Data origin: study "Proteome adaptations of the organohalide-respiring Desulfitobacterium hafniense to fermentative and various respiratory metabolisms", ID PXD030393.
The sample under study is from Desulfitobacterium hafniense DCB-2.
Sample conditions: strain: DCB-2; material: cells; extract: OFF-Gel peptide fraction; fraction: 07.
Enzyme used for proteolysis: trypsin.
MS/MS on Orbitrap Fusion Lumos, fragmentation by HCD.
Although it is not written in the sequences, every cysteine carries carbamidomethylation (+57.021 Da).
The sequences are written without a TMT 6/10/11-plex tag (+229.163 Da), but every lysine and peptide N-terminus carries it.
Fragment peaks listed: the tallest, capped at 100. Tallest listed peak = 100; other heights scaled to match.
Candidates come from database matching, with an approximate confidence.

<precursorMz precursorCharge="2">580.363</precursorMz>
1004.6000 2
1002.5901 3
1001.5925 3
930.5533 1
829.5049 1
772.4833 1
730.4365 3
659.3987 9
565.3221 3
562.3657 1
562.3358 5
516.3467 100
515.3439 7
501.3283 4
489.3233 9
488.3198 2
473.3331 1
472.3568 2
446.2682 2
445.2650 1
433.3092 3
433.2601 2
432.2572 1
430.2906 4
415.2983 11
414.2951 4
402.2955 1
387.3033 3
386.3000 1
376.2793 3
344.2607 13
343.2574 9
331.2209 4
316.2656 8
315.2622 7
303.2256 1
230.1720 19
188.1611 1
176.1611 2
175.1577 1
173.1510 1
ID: SAPVAEK
Posterior probability: 60%
Precursor neutral mass: 1158.711 Da
Ions assigned: y1 +K at 376.2793; y5 at 772.4833; intact tag at 230.1720